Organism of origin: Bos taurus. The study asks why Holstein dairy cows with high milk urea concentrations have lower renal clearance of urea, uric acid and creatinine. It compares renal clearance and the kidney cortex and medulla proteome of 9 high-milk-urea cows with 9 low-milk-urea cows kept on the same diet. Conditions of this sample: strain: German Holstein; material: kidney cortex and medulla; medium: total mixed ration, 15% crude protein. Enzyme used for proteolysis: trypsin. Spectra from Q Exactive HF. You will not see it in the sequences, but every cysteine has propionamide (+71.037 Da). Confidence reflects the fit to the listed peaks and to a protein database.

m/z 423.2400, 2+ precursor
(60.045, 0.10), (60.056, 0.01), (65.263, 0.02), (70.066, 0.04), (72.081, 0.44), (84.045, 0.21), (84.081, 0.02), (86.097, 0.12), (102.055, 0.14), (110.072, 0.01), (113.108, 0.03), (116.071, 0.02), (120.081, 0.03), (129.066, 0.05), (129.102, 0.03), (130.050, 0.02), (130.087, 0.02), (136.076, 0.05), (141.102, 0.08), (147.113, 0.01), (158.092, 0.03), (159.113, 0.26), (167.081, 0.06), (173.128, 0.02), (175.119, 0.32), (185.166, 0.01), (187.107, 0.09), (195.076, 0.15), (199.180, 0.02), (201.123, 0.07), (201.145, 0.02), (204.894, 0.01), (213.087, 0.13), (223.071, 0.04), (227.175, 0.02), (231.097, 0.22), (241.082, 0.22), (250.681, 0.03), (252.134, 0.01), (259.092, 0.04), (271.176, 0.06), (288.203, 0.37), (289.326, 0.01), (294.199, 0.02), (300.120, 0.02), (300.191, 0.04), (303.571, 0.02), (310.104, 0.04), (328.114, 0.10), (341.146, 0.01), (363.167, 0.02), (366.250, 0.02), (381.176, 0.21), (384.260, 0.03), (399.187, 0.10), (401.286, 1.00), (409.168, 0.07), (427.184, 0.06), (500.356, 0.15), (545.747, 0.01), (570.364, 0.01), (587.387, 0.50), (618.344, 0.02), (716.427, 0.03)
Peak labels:
401.286: y3
587.387: y5
72.081: imm(V)
288.203: y2
175.119: y1
159.113: internal-SV-CO
231.097: a2
241.082: b2-H2O
84.045: imm(E-H2O)
500.356: y4
102.055: a1
86.097: imm(L/I)
60.045: imm(S)
328.114: b3-H2O
187.107: internal-SV
427.184: b4-H2O
271.176: y2-NH3
259.092: b2
300.191: internal-SVL
384.260: y3-NH3
250.681: y4++
716.427: y6
158.092: y1-NH3
294.199: y5++
227.175: internal-LL
199.180: internal-LL-CO
570.364: y5-NH3
Call: EESVLLR 99%
Mods: none; Elemental formula: C36H64N10O13; Calculated mass: 844.4654 Da; Precursor mass error: +0.0 ppm; Intensity explained: 75%; Bond coverage: 6 of 6; Species: Bos taurus; Order not fixed by the main ion series: none